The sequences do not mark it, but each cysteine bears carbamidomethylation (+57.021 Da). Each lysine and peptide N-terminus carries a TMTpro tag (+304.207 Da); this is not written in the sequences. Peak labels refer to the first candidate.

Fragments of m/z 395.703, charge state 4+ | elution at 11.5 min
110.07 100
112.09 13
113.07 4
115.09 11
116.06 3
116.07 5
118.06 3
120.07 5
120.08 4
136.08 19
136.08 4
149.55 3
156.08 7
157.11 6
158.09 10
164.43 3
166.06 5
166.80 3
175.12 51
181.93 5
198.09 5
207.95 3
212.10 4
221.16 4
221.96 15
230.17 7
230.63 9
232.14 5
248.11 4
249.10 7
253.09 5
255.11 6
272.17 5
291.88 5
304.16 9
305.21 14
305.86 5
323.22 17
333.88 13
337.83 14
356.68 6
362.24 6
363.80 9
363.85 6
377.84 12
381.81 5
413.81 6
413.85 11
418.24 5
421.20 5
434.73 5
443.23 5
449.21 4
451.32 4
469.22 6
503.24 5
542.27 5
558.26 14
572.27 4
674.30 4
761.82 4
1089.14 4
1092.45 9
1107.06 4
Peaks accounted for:
110.07 → Imm-H
175.12 → y1
136.08 → Imm-Y
305.21 → whole tag
558.26 → y4-NH3
112.09 → Imm-R-NH3
158.09 → y1-NH3
230.63 → y3^2
304.16 → y2
157.11 → y1-H2O
356.68 → y5^2
421.20 → y6^2
253.09 → HD internal
434.73 → b4^2
443.23 → y3-NH3
572.27 → y8-NH3^2
449.21 → RYE internal
Rank 1: DRYEHDRER - 98%
Molecular formula: C59[13C]7H103N21[15N]2O22
Taxon: Mus musculus
Observed mass: 1578.783 Da

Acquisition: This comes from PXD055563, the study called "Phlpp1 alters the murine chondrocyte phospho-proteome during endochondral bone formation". The analysed material came from Mus musculus. The sample: material: chondrocytes; extract: total protein (unenriched); fraction: 08. Proteins were digested with trypsin. Data acquired on Orbitrap Fusion Lumos.